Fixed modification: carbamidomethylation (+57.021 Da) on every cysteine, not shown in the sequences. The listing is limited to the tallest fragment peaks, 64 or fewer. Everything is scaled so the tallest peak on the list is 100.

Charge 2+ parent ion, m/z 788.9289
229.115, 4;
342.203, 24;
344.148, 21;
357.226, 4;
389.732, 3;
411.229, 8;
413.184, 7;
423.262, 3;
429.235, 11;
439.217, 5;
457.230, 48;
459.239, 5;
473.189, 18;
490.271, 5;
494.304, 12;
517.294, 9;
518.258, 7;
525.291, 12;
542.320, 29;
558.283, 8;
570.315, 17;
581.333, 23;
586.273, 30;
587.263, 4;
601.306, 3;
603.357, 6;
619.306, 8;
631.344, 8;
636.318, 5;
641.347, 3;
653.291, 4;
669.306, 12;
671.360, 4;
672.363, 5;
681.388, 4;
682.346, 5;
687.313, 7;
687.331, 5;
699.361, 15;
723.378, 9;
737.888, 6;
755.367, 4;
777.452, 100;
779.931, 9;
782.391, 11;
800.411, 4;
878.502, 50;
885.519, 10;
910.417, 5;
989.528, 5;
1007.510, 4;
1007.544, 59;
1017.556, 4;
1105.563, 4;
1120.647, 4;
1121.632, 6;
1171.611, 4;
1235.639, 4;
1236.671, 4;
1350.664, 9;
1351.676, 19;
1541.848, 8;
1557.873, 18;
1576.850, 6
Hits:
1) LIDDLETPVSAYLK | confident
Modifications: none
Formula: C72H117N15O24
Theoretical neutral mass: 1575.8396 Da
Precursor error: +2.3 ppm
Cleavages seen: 9 of 13
From protein: Anthranilate synthase component 1 (trpE, A0A0H3C9J6)
Position in protein: 26-39
Species: Caulobacter vibrioides
Order not shown by the fragments: P8-V9, Y12-K14
Ion assignments:
229.115, 4 none;
342.203, 24 b3;
344.148, 21 internal IDD;
357.226, 4 none;
389.732, 3 none;
411.229, 8 none;
413.184, 7 none;
423.262, 3 y3;
429.235, 11 a4;
439.217, 5 b4-18;
457.230, 48 b4;
459.239, 5 none;
473.189, 18 internal DDLE;
490.271, 5 none;
494.304, 12 y4;
517.294, 9 none;
518.258, 7 none;
525.291, 12 none;
542.320, 29 a5;
558.283, 8 none;
570.315, 17 b5;
581.333, 23 y5;
586.273, 30 none;
587.263, 4 none;
601.306, 3 none;
603.357, 6 none;
619.306, 8 none;
631.344, 8 internal PVSAYL;
636.318, 5 none;
641.347, 3 none;
653.291, 4 none;
669.306, 12 none;
671.360, 4 a6;
672.363, 5 none;
681.388, 4 none;
682.346, 5 none;
687.313, 7 none;
687.331, 5 none;
699.361, 15 b6;
723.378, 9 y13-18^2;
737.888, 6 none;
755.367, 4 none;
777.452, 100 y7;
779.931, 9 parent-18^2;
782.391, 11 b7-18;
800.411, 4 b7;
878.502, 50 y8;
885.519, 10 none;
910.417, 5 none;
989.528, 5 y9-18;
1007.510, 4 none;
1007.544, 59 y9;
1017.556, 4 none;
1105.563, 4 none;
1120.647, 4 y10;
1121.632, 6 none;
1171.611, 4 none;
1235.639, 4 y11;
1236.671, 4 none;
1350.664, 9 y12;
1351.676, 19 none;
1541.848, 8 none;
1557.873, 18 none;
1576.850, 6 parent

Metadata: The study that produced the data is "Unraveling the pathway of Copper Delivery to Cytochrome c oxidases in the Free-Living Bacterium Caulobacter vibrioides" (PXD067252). Sampled organism(s): Caulobacter vibrioides NA1000. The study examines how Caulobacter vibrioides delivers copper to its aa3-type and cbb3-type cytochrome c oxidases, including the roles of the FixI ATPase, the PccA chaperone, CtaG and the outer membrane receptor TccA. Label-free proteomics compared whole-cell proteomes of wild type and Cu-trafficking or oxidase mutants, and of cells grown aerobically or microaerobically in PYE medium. Sample conditions: strain: NA1000; material: whole cells. Cleavage enzyme: trypsin. The experiment used timsTOF Pro as its mass spectrometer.